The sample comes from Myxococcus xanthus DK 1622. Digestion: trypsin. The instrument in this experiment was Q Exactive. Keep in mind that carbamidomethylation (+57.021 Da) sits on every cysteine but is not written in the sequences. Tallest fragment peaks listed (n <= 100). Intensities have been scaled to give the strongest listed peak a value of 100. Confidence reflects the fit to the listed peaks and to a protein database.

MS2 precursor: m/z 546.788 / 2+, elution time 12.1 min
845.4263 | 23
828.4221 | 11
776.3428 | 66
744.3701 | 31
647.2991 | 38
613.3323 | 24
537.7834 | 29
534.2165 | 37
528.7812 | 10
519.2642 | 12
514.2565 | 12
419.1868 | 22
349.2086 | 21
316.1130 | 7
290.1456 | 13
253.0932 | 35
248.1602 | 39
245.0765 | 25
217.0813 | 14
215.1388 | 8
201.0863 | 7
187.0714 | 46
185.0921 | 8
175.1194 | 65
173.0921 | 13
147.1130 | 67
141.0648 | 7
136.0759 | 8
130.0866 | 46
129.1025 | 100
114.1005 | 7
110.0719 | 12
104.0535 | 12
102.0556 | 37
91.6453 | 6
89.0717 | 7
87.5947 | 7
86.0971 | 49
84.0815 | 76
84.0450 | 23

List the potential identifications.
* EREVVMTTK | 0.99

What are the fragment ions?
E-H2O immonium at 84.0450 | K-NH3 immonium at 84.0815 | a1 at 102.0556 | M immonium at 104.0535 | y1-H2O at 129.1025 | y1-NH3 at 130.0866 | y1 at 147.1130 | y2 at 248.1602 | y3 at 349.2086 | b4 at 514.2565 | precursor-H2O^2 at 537.7834 | b5 at 613.3323 | b6 at 744.3701 | b7 at 845.4263